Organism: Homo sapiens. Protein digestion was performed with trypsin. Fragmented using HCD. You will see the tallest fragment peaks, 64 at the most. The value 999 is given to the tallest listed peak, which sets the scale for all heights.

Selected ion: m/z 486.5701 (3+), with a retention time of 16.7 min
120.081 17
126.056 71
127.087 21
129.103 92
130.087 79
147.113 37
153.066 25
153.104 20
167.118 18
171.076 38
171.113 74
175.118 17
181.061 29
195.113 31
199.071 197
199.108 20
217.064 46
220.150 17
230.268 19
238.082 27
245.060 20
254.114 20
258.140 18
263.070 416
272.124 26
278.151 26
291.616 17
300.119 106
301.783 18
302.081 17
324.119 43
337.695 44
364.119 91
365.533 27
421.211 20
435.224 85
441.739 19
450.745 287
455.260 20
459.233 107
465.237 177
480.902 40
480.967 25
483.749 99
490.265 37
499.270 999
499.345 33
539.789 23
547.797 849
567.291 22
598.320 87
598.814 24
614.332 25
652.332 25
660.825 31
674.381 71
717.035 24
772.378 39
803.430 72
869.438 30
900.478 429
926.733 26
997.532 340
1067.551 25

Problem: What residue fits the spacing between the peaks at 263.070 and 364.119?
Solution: The match is threonine (T): gap 101.049, residue mass 101.048.

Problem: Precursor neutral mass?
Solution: The value is 1456.688 Da, the product of (m/z − 1.00728) and 3.

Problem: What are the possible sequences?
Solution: {"M(+15.99)DTPPPEERLEK": 0.99}

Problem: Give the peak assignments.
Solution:
- y1 +K, 147.113
- y5, 674.381
- y5++, 337.695
- y6 +E, 803.430
- y7 +P, 900.478
- y7++, 450.745
- y8 +P, 997.532
- y8++, 499.270
- y9++ +P, 547.797
- y9+++, 365.533
- y10++ +T, 598.320
- b2 +M(+15.99)D, 263.070
- b3 +T, 364.119
- y1-H2O, 129.103
- y1-NH3, 130.087
- y7-H2O++, 441.739
- y8-H2O++, 490.265
- b2-CH4SO, 199.071
- b2-H2O, 245.060
- b3-CH4SO, 300.119
- p-CH4SO+++, 465.237
- internal PP-CO, 167.118
- internal TP-CO, 171.113
- internal PP, 195.113
- internal TP, 199.108
- internal PPPE, 421.211